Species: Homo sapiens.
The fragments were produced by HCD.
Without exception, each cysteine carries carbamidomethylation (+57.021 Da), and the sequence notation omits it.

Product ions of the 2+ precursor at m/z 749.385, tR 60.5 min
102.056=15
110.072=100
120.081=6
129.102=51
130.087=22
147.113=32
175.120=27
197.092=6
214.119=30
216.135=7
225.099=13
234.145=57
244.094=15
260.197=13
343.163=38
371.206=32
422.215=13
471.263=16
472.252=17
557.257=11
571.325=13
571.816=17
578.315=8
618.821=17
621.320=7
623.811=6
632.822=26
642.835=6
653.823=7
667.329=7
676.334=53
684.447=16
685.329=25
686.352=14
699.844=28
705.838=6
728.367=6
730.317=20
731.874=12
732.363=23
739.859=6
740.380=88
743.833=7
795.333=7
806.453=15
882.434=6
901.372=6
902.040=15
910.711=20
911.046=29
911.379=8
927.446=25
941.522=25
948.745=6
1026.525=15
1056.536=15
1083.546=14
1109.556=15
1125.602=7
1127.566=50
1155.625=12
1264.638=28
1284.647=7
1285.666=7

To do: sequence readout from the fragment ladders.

A neutral mass of 1496.755 Da follows from the precursor at m/z 749.385 with charge 2+.

y ladder as read from the C-terminus, with water plus a proton (19.018) as the base:
y1 147.113: +128.095 = K
y2 234.145: +87.032 = S
y3 371.206: +137.061 = H
y4 472.252: +101.046 = T
y5 571.325: +99.073 = V
y6 686.352: +115.027 = D
y8 941.522: +255.170 = tentatively R + V, order unknown
y9 1056.536: +115.014 = D
y11 1284.647: +228.111 = tentatively D + L/I, or E + V, or M + P, order unknown
How far from the last y ion to MH+? 213.12 = tentatively G + R, or N + V, order unknown

From a start of one proton (1.007), the b ions read from the N-terminal end:
b2 214.119: +213.112 = tentatively G + R, or N + V, order unknown
b3 343.163: +129.044 = E
b5 557.257: +214.094 = tentatively D + V, order unknown
b(n) 927.446: +370.189 = an unassigned stretch
b(n) 1026.525: +99.079 = V
b(n) 1127.566: +101.041 = T
b(n) 1264.638: +137.072 = H
From: last b ion; to: whole peptide (MH+ - H2O); difference: 215.11 = tentatively K + S, order unknown

b 343.163 plus y 1056.536 differs from the neutral mass plus two protons by 99.07 = V

Reading, N- to C-terminus: [gap 213.112]EVD[gap 255.170]DVTHSK (unresolved stretches are given as masses).

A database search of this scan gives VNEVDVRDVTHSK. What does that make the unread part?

- VN: calculated 213.111, observed 213.112
- VR: calculated 255.170, observed 255.170
The peptide's calculated mass is 1496.758 Da.

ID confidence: very strong
Marked peaks:
m/z 147.113: y1
m/z 234.145: y2
m/z 371.206: y3
m/z 472.252: y4
m/z 571.325: y5
m/z 686.352: y6
m/z 941.522: y8
m/z 471.263: y8++
m/z 1056.536: y9
m/z 1155.625: y10
m/z 578.315: y10++
m/z 1284.647: y11
m/z 642.835: y11++
m/z 699.844: y12++
m/z 214.119: b2
m/z 343.163: b3
m/z 557.257: b5
m/z 927.446: b8
m/z 1026.525: b9
m/z 1127.566: b10
m/z 1264.638: b11
m/z 632.822: b11++
m/z 676.334: b12++
m/z 129.102: y1-H2O
m/z 130.087: y1-NH3
m/z 216.135: y2-H2O
m/z 197.092: b2-NH3
m/z 1109.556: b10-H2O
m/z 623.811: b11-H2O++
m/z 667.329: b12-H2O++
m/z 740.380: parent-H2O++
m/z 225.099: HS internal
m/z 244.094: NE internal
m/z 102.056: immonium E
m/z 110.072: immonium H